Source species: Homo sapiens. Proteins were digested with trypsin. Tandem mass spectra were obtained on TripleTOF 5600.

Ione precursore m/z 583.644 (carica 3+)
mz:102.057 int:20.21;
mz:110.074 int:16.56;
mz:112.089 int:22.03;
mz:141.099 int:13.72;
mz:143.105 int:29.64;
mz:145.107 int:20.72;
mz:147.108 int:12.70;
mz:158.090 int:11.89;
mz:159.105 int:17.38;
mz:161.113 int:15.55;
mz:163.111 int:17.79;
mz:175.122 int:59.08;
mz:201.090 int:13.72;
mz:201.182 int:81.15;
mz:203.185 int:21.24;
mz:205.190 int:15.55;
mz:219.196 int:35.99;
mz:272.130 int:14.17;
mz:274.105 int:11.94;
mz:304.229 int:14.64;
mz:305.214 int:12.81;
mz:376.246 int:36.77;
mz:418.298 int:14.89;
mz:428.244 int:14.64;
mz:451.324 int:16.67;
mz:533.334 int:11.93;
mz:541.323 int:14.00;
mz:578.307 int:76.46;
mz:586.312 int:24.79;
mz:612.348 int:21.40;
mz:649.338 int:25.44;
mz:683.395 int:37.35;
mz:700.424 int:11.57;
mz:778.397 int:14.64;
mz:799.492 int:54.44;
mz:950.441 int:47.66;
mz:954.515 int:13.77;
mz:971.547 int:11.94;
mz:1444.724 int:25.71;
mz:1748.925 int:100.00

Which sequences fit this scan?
{"[iTRAQ8plex]-ASDAEGDVAALNRR": "99%"}

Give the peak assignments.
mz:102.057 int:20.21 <Imm-E>;
mz:110.074 int:16.56 <?>;
mz:112.089 int:22.03 <Imm-R-NH3>;
mz:141.099 int:13.72 <?>;
mz:143.105 int:29.64 <?>;
mz:145.107 int:20.72 <?>;
mz:147.108 int:12.70 <?>;
mz:158.090 int:11.89 <y1-NH3>;
mz:159.105 int:17.38 <?>;
mz:161.113 int:15.55 <?>;
mz:163.111 int:17.79 <?>;
mz:175.122 int:59.08 <y1>;
mz:201.090 int:13.72 <?>;
mz:201.182 int:81.15 <?>;
mz:203.185 int:21.24 <?>;
mz:205.190 int:15.55 <?>;
mz:219.196 int:35.99 <?>;
mz:272.130 int:14.17 <?>;
mz:274.105 int:11.94 <int SDA>;
mz:304.229 int:14.64 <?>;
mz:305.214 int:12.81 <tag ion>;
mz:376.246 int:36.77 <b1>;
mz:418.298 int:14.89 <?>;
mz:428.244 int:14.64 <y3-NH3>;
mz:451.324 int:16.67 <?>;
mz:533.334 int:11.93 <?>;
mz:541.323 int:14.00 <y4-NH3>;
mz:578.307 int:76.46 <b3>;
mz:586.312 int:24.79 <y11 2+>;
mz:612.348 int:21.40 <y5-NH3>;
mz:649.338 int:25.44 <b4>;
mz:683.395 int:37.35 <y6-NH3>;
mz:700.424 int:11.57 <y6>;
mz:778.397 int:14.64 <b5>;
mz:799.492 int:54.44 <y7>;
mz:950.441 int:47.66 <b7>;
mz:954.515 int:13.77 <y9-NH3>;
mz:971.547 int:11.94 <y9>;
mz:1444.724 int:25.71 <?>;
mz:1748.925 int:100.00 <precursor>

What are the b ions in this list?
b1, b3, b4, b5 and b7.

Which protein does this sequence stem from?
Isoform 2 of Tropomyosin alpha-4 chain (TPM4, P67936-2), residues 78 to 91.

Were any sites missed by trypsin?
1 skipped, after R13.